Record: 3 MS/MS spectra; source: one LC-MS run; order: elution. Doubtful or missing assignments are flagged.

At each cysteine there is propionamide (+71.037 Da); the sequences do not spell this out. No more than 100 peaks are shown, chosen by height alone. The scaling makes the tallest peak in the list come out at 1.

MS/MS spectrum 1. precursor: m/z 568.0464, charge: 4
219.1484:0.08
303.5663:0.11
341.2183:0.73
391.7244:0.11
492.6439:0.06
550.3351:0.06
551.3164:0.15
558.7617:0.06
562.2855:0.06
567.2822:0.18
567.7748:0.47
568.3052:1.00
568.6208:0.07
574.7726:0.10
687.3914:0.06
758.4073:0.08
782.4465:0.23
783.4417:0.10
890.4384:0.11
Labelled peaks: 341.2183 (y3); 782.4465 (y7); 391.7244 (y7++); 574.7726 (b10++)
Putative peptide: LQSHPVDQQDQPLPSEKPPK selected as M+1
How sure: 60%
Other contenders: -

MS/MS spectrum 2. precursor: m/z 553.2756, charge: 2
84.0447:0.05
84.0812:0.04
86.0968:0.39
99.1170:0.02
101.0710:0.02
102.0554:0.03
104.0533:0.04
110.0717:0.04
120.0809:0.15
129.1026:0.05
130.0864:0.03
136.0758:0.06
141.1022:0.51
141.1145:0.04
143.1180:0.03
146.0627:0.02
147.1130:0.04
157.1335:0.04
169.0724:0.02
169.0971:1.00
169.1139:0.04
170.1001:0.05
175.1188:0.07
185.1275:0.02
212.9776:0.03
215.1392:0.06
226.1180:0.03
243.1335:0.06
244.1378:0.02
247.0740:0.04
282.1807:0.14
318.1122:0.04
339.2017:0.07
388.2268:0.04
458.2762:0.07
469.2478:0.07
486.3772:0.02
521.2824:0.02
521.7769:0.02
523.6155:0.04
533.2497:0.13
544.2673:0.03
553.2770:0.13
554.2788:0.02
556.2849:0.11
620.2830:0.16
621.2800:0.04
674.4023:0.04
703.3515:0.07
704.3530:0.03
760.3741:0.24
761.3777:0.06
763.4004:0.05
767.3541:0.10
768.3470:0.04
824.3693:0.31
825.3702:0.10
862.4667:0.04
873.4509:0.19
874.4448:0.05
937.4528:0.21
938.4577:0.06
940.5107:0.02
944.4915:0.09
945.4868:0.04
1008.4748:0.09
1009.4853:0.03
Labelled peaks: 175.1188 (y1); 533.2497 (y4); 620.2830 (y5); 767.3541 (y6); 824.3693 (y7); 937.4528 (y8); 169.0971 (b2); 282.1807 (b3); 339.2017 (b4); 469.2478 (y4-CH4SO); 556.2849 (y5-CH4SO); 703.3515 (y6-CH4SO); 760.3741 (y7-CH4SO); 873.4509 (y8-CH4SO); 944.4915 (y9-CH4SO); 141.1022 (a2); 544.2673 (precursor-H2O++); 553.2770 (precursor++); 157.1335 (int(AL-CO)); 185.1275 (int(AL)); 86.0968 (immonium L/I); 104.0533 (immonium M); 120.0809 (immonium F); 170.1001 (b2 iso1); 704.3530 (y6-CH4SO iso1); 761.3777 (y7-CH4SO iso1); 825.3702 (y7 iso1); 938.4577 (y8 iso1); 945.4868 (y9-CH4SO iso1)
Putative peptide: PALGFSPM(ox)NR
How sure: 95%
Other contenders: -
PTMs: oxidation on M8 | Backbone bonds with an ion: 6 of 9 | Source protein: N-acyl-aliphatic-L-amino acid amidohydrolase (ACY1, F1MR63)

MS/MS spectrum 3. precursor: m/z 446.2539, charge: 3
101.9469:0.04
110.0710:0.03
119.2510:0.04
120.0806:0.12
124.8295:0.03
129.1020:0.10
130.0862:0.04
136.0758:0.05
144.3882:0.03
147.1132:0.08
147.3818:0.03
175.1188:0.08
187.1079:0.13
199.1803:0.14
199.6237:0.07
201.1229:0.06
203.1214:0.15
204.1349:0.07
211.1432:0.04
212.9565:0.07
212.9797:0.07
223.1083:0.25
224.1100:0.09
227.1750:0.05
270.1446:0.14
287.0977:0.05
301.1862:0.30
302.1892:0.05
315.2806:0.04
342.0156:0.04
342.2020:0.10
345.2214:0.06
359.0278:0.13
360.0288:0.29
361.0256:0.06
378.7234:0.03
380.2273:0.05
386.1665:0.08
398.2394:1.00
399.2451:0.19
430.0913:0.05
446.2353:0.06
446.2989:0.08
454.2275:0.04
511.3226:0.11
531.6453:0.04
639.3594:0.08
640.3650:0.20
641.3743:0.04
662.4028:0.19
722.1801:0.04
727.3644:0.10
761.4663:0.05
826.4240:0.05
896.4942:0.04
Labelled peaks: 147.1132 (y1); 204.1349 (y2); 301.1862 (y3); 398.2394 (y4); 199.6237 (y4++); 511.3226 (y5); 227.1750 (b2); 342.2020 (b3); 727.3644 (b7); 826.4240 (b8); 129.1020 (y1-H2O); 130.0862 (y1-NH3); 187.1079 (y2-NH3); 380.2273 (y4-H2O); 199.1803 (a2); 211.1432 (int(LP)); 287.0977 (int(N(deam)GN)); 386.1665 (int(VN(deam)GN)); 302.1892 (y3 iso1); 399.2451 (y4 iso1)
Putative peptide: ILDVN(deam)GNVLPPGK
How sure: 80%
Other contenders: ILDVNGN(deam)VLPPGK (15%)
Source protein: medium-chain acyl-CoA ligase (ACSM3, F1MES1)

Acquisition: The sample material stems from Bos taurus. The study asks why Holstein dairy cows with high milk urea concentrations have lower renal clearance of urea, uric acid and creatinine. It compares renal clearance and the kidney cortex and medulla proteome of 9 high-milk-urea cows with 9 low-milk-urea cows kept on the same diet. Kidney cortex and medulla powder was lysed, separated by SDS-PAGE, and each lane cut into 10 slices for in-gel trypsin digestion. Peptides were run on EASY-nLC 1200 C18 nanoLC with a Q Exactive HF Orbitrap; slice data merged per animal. Experimental condition: strain: German Holstein; material: kidney cortex and medulla; medium: total mixed ration, 15% crude protein. For digestion, trypsin was used. The peptides were measured on Q Exactive HF.